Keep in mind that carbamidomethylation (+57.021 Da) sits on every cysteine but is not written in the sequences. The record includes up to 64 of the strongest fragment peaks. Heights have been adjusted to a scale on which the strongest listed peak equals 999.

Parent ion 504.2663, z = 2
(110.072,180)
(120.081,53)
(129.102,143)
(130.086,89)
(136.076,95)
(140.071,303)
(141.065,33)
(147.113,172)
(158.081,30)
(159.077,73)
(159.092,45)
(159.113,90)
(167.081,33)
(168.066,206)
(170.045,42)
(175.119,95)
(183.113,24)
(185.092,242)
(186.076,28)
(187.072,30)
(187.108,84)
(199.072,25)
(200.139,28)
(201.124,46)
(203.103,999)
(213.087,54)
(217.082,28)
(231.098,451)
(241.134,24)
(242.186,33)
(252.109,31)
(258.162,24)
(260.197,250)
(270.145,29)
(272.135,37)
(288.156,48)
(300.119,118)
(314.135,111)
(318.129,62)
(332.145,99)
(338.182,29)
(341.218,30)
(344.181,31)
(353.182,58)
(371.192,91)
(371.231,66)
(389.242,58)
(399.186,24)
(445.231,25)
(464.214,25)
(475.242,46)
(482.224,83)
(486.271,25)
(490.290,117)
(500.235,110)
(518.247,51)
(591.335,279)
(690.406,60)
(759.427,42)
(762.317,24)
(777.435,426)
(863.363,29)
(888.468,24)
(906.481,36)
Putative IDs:
- TESISLETK: confident, 99%
PTMs: none; Formula: C42H74N10O18; Precursor error: -0.2 ppm; Explained intensity: 50%; Backbone bonds with an ion: 5 of 8; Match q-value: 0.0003; Neutral mass: 1006.518 Da; Stretches of unproven order: I4-S5, L6-T8
Peak labels: 203.103 [a2], 231.098 [b2], 777.435 [y7], 147.113 [y1], 129.102 [y1-H2O], 300.119 [b3-H2O], 490.290 [y4], 500.235 [b5-H2O], 130.086 [y1-NH3], 318.129 [b3], 690.406 [y6], 213.087 [b2-H2O], 518.247 [b5], 288.156 [int SIS], 201.124 [int SI], 759.427 [y7-H2O], 906.481 [y8], 344.181 [int LET], 270.145 [int SIS-H2O], 217.082 [int ES], 199.072 [int ES-H2O], 445.231 [y8-NH3²⁺], 888.468 [y8-H2O], 183.113 [int SI-H2O]

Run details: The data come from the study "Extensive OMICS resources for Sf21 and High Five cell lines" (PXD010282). Species listed for the study: Spodoptera frugiperda and Trichoplusia ni. Conditions of this sample: strain: Sf21; material: cells; extract: tryptic peptides, high pH reversed-phase prefractionated; method: MaxQuant Andromeda peak list, HCD FTMS. The protease used was trypsin. Processing: isotope clusters collapsed and converted to charge 1; other peaks left as measured.